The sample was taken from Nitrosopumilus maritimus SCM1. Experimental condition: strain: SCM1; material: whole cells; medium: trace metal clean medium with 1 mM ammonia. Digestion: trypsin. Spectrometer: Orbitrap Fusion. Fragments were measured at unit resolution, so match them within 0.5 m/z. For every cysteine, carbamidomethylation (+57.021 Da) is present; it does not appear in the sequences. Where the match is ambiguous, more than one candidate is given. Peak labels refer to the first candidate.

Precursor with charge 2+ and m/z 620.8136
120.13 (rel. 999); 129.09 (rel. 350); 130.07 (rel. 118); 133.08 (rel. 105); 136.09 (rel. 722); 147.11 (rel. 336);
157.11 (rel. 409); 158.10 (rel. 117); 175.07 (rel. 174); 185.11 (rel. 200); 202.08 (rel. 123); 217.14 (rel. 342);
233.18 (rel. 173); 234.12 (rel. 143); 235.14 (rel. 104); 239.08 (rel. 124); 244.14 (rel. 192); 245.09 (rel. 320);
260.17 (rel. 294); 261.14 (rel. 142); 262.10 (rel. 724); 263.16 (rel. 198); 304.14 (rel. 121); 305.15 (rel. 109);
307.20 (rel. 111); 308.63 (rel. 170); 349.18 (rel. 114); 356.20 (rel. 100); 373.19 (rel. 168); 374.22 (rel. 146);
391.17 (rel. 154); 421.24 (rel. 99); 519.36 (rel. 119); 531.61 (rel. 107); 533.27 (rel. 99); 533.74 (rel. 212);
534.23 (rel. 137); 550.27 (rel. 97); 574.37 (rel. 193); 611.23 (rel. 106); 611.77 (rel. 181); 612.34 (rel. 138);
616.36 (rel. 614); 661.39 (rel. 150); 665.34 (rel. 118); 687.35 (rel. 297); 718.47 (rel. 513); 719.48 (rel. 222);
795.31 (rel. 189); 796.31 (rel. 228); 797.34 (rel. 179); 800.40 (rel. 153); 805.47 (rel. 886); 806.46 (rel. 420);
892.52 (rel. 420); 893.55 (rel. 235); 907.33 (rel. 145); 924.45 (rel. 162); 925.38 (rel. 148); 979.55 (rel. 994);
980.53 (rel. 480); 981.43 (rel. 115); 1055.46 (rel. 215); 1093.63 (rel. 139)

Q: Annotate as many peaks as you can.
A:
147.11: y1
260.17: y2
373.19: y3
574.37: y6
661.39: y7
718.47: y8
805.47: y9
892.52: y10
979.55: y11
1093.63: y12
262.10: b2
349.18: b3
129.09: y1-H2O
244.14: b2-H2O
245.09: b2-NH3
611.77: precursor-H2O^2+
719.48: y8 isotope
806.46: y9 isotope
893.55: y10 isotope
980.53: y11 isotope

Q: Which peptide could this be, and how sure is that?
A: FNSSSGSGSGLIK (confident, 99%)

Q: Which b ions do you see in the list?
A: b2 and b3.

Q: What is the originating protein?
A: Lipolytic protein G-D-S-L family (Nmar_0126, A9A1Q5), residues 213 to 225.